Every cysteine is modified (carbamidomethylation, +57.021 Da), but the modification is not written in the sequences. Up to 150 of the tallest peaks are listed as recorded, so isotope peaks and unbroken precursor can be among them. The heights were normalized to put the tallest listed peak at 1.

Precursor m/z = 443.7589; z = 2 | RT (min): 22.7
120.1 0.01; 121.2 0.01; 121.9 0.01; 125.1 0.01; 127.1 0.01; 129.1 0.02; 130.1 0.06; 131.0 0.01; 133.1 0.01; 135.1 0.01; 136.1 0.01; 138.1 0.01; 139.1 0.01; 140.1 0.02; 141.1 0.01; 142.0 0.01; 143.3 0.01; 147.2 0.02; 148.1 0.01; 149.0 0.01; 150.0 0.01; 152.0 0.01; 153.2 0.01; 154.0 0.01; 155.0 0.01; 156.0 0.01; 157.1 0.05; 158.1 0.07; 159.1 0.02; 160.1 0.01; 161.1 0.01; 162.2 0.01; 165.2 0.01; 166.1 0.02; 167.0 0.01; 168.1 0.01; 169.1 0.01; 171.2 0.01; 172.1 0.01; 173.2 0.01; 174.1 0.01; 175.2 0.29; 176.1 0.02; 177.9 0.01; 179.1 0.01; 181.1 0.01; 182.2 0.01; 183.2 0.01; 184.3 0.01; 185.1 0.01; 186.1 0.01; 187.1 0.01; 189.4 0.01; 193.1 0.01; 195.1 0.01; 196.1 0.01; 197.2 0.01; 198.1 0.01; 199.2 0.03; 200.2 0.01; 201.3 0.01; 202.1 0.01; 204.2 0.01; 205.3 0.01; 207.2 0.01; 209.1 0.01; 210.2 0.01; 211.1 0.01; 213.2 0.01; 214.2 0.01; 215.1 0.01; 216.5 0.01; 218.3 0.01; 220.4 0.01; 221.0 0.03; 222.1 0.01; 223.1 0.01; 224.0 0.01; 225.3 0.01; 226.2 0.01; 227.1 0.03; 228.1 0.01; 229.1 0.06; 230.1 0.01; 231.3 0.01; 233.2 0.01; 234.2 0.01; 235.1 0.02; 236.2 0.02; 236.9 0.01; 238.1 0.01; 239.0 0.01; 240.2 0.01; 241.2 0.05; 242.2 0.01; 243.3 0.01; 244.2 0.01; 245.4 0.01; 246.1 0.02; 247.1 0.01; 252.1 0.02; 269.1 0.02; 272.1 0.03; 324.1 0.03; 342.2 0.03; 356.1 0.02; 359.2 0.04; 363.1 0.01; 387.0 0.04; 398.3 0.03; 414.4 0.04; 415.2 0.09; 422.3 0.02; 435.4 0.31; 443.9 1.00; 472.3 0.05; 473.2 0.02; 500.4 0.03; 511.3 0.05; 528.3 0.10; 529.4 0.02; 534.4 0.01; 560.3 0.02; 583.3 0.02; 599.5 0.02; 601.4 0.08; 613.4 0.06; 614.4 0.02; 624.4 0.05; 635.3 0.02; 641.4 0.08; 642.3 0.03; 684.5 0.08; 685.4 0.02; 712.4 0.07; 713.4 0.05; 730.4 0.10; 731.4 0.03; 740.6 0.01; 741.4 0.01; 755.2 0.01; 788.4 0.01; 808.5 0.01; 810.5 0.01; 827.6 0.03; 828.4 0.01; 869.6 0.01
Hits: {"REEILAR": "secure"}
Modifications: none; Chemical formula: C37H67N13O12; Monoisotopic mass: 885.5032 Da; Error: +0.0 ppm; Explained intensity: 36%; Backbone bonds with an ion: 6 of 6; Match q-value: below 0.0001; Observed mass: 885.503 Da; Residues whose order the peaks leave open: none
Peaks accounted for:
175.2 → y1
528.3 → b4
730.4 → y6
415.2 → b3
601.4 → y5
641.4 → b5
712.4 → b6
158.1 → y1-NH3
613.4 → a5
229.1 → y2-NH3
157.1 → y1-H2O
472.3 → y4
511.3 → b4-NH3
624.4 → b5-NH3
359.2 → y3
731.4 → y6 iso1
398.3 → b3-NH3
342.2 → y3-NH3
500.4 → a4
642.3 → b5 iso1
269.1 → b2-NH3
473.2 → y4 iso1
529.4 → b4 iso1
129.1 → a1

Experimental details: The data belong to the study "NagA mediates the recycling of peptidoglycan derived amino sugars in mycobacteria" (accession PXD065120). The sample was prepared from Mycolicibacterium smegmatis. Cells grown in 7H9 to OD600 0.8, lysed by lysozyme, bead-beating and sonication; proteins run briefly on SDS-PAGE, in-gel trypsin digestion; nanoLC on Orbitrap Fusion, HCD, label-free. The digestion used trypsin. For these measurements the instrument was Orbitrap Fusion. Fragment masses are of low resolution, good to about 0.5 m/z.